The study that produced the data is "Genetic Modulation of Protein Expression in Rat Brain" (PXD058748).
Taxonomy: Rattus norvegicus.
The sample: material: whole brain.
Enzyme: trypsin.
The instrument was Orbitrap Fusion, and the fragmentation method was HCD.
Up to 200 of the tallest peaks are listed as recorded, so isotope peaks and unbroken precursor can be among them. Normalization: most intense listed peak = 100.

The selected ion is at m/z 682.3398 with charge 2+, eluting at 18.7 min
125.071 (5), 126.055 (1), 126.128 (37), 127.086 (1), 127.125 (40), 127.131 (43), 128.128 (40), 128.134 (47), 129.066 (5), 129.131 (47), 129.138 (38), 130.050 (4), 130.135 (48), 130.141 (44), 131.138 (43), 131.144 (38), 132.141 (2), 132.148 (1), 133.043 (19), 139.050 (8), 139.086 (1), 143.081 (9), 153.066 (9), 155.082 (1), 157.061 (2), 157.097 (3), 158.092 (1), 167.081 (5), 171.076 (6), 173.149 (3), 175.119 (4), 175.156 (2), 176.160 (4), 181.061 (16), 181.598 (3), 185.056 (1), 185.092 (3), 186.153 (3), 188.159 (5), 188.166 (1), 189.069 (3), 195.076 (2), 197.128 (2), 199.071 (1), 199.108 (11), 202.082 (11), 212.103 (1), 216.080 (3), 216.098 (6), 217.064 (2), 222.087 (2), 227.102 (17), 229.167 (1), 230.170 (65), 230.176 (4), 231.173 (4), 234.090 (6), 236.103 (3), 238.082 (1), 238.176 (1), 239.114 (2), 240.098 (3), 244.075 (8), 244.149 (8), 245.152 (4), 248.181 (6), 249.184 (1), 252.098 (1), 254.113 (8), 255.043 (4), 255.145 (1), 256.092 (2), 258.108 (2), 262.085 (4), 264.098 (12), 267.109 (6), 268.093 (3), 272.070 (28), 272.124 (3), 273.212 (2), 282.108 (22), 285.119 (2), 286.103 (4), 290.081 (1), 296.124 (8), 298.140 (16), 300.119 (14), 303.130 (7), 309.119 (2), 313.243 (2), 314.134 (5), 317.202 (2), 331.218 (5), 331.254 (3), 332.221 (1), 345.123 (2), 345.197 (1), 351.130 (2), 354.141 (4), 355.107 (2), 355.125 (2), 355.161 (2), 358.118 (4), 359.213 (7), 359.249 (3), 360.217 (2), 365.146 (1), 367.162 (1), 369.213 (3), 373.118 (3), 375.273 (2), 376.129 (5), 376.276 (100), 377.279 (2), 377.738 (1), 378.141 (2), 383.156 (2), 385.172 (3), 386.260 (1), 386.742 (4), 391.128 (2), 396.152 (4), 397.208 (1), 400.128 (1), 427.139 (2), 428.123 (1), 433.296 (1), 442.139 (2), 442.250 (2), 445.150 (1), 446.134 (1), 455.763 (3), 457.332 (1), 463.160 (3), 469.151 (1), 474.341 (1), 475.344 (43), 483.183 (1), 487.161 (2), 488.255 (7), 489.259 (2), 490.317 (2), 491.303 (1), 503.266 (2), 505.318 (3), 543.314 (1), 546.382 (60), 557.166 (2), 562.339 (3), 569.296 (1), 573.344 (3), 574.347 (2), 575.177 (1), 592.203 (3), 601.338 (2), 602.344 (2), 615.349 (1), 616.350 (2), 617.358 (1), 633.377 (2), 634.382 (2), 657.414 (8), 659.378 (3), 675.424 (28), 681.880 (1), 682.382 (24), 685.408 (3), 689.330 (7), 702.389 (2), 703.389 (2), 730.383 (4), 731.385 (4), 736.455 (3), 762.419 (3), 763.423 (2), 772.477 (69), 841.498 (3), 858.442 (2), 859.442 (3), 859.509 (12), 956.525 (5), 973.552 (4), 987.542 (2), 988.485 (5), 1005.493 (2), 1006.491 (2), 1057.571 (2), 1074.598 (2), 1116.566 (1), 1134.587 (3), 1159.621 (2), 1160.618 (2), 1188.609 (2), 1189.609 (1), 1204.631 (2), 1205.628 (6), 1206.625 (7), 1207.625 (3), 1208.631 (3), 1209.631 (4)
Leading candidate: [Acetyl]-SC[Carbamidomethyl]TNSPEAVK[TMT6plex]
Estimated confidence: almost certain
Alternatives: none close
Modifications: acetylation on the N-terminus, carbamidomethylation on C2 and a TMT 6/10/11-plex tag on K10
Monoisotopic mass: 1362.6652 Da
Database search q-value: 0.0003
Protein match: Protein MON2 homolog (Mon2, D3ZCG3)
Residues: 2-11
Species: Rattus norvegicus
Measured neutral mass: 1362.665 Da
Order not shown by the fragments: S1-C2
Peak annotations: 126.128 tag reporter, 127.125 tag reporter, 127.131 tag reporter, 128.128 tag reporter, 128.134 tag reporter, 129.131 tag reporter, 129.138 tag reporter, 130.135 tag reporter, 130.141 tag reporter, 131.138 tag reporter, 131.144 tag reporter, 132.141 tag reporter iso1, 132.148 tag reporter iso1, 133.043 immonium C(cam), 157.097 int SP-CO, 167.081 int SP-H2O, 185.092 int SP, 199.108 int PE-CO, 202.082 int NS, 216.098 int TN, 227.102 int PE, 230.170 intact tag, 231.173 intact tag iso1, 262.085 a2, 272.070 b2-H2O, 285.119 int TNS-H2O, 290.081 b2, 296.124 int SPE-H2O, 298.140 int PEA, 303.130 int TNS, 314.134 int SPE, 358.118 int C[Carbamidomethyl]TN-H2O, 359.249 y1-NH3, 373.118 b3-H2O, 376.129 int C[Carbamidomethyl]TN, 376.276 y1, 377.279 y1 iso1, 377.738 y5-H2O^2, 385.172 int SPEA, 386.742 y5^2, 391.128 b3, 397.208 int PEAV, 457.332 y2-H2O, 463.160 int C[Carbamidomethyl]TNS, 475.344 y2, 487.161 b4-H2O, 546.382 y3, 575.177 b5-NH3, 592.203 b5, 657.414 y4-H2O, 675.424 y4, 772.477 y5, 841.498 y6-H2O, 859.509 y6, 956.525 y7-NH3, 973.552 y7, 1057.571 y8-NH3, 1074.598 y8